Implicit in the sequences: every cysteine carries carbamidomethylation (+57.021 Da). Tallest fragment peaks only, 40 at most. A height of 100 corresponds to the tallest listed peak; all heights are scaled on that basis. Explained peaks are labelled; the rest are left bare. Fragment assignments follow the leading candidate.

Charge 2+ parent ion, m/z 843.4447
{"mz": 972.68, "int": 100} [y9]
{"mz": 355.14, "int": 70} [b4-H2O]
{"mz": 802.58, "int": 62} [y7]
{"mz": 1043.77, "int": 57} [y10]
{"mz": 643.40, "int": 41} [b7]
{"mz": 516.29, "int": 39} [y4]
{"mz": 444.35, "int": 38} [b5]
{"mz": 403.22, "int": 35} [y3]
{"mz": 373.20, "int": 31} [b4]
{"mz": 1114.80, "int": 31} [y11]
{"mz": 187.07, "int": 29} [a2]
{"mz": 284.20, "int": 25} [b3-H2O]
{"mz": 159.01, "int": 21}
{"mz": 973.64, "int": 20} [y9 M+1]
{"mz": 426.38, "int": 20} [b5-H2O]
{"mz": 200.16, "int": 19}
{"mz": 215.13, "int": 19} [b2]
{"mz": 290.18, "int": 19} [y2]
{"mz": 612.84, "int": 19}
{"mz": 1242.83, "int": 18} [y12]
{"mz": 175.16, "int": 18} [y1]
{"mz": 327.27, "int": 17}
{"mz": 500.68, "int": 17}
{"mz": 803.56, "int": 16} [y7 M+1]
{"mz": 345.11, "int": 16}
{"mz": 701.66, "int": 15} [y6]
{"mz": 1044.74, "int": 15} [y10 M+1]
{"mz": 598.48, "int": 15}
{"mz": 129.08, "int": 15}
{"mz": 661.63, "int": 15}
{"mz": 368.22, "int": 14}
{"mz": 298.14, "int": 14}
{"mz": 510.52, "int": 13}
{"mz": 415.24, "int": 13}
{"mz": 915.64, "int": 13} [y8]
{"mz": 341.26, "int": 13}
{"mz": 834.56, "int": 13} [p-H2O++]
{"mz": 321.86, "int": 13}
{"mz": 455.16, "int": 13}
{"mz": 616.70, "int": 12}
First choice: DVSAAQAAGLTNAIIDR
Chance of being right: 99%
Modifications: none
Formula: C70H120N22O26
Theoretical neutral mass: 1684.8744 Da
Explained intensity: 74%
Protein's organism: Methylorubrum extorquens

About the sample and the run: Species of origin: Methylorubrum extorquens PA1. Sample conditions: strain: PA1; material: bacterial cells. The digest was prepared with trypsin. Fragment spectra were generated by HCD and measured on Orbitrap Fusion. Expect fragment mass errors of up to 0.5 m/z.